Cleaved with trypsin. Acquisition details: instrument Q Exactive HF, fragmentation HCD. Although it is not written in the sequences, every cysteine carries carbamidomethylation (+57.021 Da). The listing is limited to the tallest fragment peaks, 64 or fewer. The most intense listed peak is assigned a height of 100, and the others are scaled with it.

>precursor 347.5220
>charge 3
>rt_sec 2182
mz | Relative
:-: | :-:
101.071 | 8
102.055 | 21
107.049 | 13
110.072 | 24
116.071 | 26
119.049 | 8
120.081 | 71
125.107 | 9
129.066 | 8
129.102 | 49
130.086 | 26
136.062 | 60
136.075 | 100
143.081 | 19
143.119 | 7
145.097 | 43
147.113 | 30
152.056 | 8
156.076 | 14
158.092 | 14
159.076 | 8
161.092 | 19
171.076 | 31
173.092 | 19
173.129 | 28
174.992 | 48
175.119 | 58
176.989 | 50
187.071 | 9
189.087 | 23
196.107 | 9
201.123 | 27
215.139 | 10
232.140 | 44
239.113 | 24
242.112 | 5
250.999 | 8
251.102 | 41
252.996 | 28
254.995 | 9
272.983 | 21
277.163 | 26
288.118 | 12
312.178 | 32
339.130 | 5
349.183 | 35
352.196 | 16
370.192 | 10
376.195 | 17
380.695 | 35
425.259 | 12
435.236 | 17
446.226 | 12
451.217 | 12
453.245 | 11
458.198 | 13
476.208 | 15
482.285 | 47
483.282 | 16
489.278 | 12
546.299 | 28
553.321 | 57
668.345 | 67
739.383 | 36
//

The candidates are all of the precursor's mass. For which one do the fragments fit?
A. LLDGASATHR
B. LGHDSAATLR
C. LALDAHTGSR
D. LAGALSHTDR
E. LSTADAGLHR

(E)

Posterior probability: 99%
Interpreted peaks:
- y1 +R, 175.119
- y2 +H, 312.178
- y3 +L, 425.259
- y4 +G, 482.285
- y5 +A, 553.321
- y5^2+, 277.163
- y6 +D, 668.345
- y7 +A, 739.383
- y7^2+, 370.192
- b2 +LS, 201.123
- y1-NH3, 158.092
- a2, 173.129
- int. TAD, 288.118
- immonium H, 110.072